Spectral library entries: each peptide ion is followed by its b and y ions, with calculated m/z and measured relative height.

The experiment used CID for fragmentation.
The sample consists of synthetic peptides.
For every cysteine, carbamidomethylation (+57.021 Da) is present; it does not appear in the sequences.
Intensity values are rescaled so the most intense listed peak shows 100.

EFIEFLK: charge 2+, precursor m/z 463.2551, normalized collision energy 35
147.113 12 y1+
260.197 32 y2+
277.118 3 b2+
325.200 15 y5++
390.202 2 b3+
407.265 93 y3+
519.245 2 b4+
536.308 100 y4+
649.392 27 y5+

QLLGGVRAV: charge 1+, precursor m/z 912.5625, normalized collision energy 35
345.224 5 y3+
355.234 7 b3+
412.255 5 b4+
444.293 3 y4+
469.277 4 b5+
501.314 6 y5+
558.336 19 y6+
568.345 11 b6+
671.420 18 y7+
724.446 100 b7+
784.504 10 y8+
795.484 72 b8+

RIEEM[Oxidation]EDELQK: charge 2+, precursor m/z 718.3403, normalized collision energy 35
275.171 7 y2+
388.255 21 y3+
399.235 14 b3+
517.298 71 y4+
528.278 21 b4+
632.325 14 y5+
675.313 14 b5+
804.356 21 b6+
908.403 7 y7+
919.383 100 b7+
1037.446 7 y8+
1048.425 79 b8+
1161.509 50 b9+
1289.568 50 b10+

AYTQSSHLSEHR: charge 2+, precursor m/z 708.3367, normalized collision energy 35
312.178 55 y2+
336.155 10 b3+
441.220 20 y3+
528.253 85 y4+
540.763 20 y9++
551.246 5 b5+
591.286 100 y10++
621.281 10 b11++
638.278 5 b6+
641.337 45 y5+
672.818 15 y11++
775.337 25 b7+
778.395 45 y6+
865.427 70 y7+
888.421 55 b8+
952.460 75 y8+
975.453 10 b9+
1080.518 20 y9+
1104.496 50 b10+
1181.566 15 y10+
1241.555 30 b11+

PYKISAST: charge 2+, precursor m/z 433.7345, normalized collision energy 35
207.098 16 y2+
261.123 27 b2+
278.135 4 y3+
330.689 9 b6++
365.167 67 y4+
374.205 35 b7++
385.208 4 y7++
389.218 18 b3+
478.251 7 y5+
502.302 20 b4+
589.334 18 b5+
606.346 100 y6+
660.372 36 b6+
747.404 38 b7+
769.409 62 y7+

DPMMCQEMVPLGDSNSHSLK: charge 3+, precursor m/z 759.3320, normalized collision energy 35
344.127 8 b3+
347.229 1 y3+
386.701 2 y7++
472.725 4 y9++
475.168 8 b4+
529.267 2 y10++
571.320 2 y5+
577.794 100 y11++
627.328 10 y12++
635.199 5 b5+
685.363 2 y6+
692.848 7 y13++
772.395 4 y7+
821.399 10 y15++
887.422 5 y8+
892.300 21 b7+
901.414 73 y16++
944.443 18 y9+
965.384 2 b17++
966.934 58 y17++
1008.900 3 b18++
1023.340 21 b8+
1032.454 17 y18++
1057.527 4 y10+
1065.442 2 b19++
1122.409 41 b9+
1154.580 47 y11+
1253.648 2 y12+